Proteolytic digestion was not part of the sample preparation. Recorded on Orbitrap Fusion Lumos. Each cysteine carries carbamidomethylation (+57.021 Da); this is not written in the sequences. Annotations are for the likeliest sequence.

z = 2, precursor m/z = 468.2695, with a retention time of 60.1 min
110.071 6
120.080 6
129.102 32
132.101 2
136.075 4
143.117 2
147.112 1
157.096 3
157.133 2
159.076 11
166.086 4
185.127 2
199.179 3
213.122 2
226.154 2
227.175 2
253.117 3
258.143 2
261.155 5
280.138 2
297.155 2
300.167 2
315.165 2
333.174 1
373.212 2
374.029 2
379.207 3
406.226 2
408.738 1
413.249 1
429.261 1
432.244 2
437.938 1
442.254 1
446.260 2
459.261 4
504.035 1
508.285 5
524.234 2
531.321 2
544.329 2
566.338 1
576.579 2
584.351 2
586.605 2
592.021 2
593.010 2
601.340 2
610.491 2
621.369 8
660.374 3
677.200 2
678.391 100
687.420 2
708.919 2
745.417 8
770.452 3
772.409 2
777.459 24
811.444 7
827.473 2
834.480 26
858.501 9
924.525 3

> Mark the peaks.
y1 +F: 166.086
y2 +S: 253.117
y4 +RV: 508.285
y5 +I: 621.369
y6 +G: 678.391
y7 +V: 777.459
y8 +G: 834.480
b2 +TG: 159.076
b3 +V: 258.143
b4 +G: 315.165
b6 +IR: 584.351
b8 +VS: 770.452
y6-18: 660.374
y8-18^2: 408.738
b4-18: 297.155
b6-18: 566.338
parent-18^2: 459.261
GV-28 internal: 129.102
GV internal: 157.096
immonium F: 120.080

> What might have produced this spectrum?
  TGVGIRVSF (confident, 99%)

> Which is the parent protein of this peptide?
Structural maintenance of chromosomes protein 3 (SMC3, Q9UQE7, Homo sapiens), residues 1094 to 1102.